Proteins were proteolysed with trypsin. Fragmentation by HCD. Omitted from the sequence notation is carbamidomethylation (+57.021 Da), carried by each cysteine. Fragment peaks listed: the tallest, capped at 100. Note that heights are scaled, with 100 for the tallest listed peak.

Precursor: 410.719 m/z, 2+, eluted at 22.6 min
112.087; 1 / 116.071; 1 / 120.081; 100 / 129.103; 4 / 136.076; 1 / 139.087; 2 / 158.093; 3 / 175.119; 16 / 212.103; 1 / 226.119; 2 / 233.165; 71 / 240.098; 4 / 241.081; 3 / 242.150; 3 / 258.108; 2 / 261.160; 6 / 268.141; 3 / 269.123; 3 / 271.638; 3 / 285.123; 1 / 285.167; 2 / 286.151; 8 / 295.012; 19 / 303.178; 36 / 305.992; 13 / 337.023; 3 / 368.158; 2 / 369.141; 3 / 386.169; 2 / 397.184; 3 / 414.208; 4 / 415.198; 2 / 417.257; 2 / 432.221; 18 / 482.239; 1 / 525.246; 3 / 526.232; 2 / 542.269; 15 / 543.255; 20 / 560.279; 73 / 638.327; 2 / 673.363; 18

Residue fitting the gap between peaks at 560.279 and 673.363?
They sit 113.084 apart, and that matches leucine or isoleucine (L/I) (residue mass 113.084).

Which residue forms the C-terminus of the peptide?
It is arginine (R).

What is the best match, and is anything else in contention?
1. FLQEQR: 99%

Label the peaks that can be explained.
Imm-F (120.081); y4 (560.279); a2 (233.165); y2 (303.178); y4-NH3 (543.255); y3 (432.221); y5 (673.363); y1 (175.119); y4-H2O (542.269); y2-NH3 (286.151); b2 (261.160); internal QE-H2O (240.098); y3-H2O (414.208); y1-NH3 (158.093); y4-H2O++ (271.638); internal LQ (242.150); internal QEQ-H2O (368.158); y2-H2O (285.167); internal QE (258.108); y3-NH3 (415.198); internal QEQ (386.169); Imm-R-NH3 (112.087)

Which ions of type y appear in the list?
y1, y2, y3, y4 and y5.

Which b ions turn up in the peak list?
b2.

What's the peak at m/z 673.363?
Peak at m/z 673.363, assigned y5: the last 5 residues (LQEQR), charge 1+.

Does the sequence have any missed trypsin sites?
Count: 0.